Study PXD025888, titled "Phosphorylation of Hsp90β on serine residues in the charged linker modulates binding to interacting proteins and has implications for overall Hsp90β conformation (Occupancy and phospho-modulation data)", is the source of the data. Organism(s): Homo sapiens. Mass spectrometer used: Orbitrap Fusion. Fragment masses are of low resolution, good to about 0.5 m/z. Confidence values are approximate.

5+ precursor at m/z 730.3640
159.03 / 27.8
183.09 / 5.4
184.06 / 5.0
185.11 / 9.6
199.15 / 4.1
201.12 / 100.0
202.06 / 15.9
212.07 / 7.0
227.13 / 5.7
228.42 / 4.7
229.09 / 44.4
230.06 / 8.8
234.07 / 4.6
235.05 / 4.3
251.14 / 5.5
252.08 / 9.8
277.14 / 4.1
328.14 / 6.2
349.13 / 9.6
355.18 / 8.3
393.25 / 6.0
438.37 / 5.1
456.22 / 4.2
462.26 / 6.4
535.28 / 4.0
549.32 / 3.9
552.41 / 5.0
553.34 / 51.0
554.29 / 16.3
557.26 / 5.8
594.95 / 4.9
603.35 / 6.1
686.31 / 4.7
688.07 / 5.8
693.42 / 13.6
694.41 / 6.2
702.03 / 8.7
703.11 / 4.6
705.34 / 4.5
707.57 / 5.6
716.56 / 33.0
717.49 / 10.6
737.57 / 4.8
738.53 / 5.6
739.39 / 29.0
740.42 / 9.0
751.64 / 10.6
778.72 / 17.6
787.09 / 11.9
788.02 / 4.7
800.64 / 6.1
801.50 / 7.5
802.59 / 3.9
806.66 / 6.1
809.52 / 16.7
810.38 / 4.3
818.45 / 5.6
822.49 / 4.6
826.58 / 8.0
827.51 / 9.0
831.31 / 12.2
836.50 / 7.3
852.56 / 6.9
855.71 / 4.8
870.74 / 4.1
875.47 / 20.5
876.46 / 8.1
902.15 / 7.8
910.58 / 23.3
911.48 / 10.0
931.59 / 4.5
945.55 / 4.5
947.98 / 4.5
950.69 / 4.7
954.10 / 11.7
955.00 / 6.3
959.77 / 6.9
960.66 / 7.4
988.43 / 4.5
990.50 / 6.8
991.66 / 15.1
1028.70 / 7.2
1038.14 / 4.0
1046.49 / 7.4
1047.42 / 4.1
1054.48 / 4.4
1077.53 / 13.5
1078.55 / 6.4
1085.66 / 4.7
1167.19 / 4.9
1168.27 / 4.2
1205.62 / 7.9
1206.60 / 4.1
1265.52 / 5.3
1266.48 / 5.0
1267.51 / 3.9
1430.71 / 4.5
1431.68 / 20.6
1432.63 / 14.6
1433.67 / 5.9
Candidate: DLVPNHLSYYLYNHVAMWPEQSDK[Label:13C(6)15N(2)]WPTAVR[Label:13C(6)15N(4)] (confidence 0.99)
Modifications: a heavy SILAC label on K24 and a heavy SILAC label on R30 | Calculated monoisotopic mass: 3646.7786 Da | Backbone bonds with an ion: 18 of 29 | Species: Homo sapiens | Residues the ladder does not order: D1-L2, P4-H6, S8-L11, N13-V15, A16-M17, P19-E20, A28-V29
Labelled peaks:
- Imm-W, 159.03
- y1, 185.11
- a2, 201.12
- b2, 229.09
- y5 2+, 277.14
- b3, 328.14
- y3, 355.18
- y4, 456.22
- y5-H2O, 535.28
- y5, 553.34
- y5 isotope, 554.29
- y12 2+, 716.56
- y6, 739.39
- y6 isotope, 740.42
- y19 3+, 778.72
- y13 2+, 809.52
- y7, 875.47
- y15 2+, 910.58
- y23 3+, 954.10
- y8, 990.50
- y24 3+, 991.66
- y9, 1077.53
- y9 isotope, 1078.55
- y18 2+, 1085.66
- y19 2+, 1167.19
- y10, 1205.62
- y10 isotope, 1206.60
- y12, 1431.68
- y12 isotope, 1432.63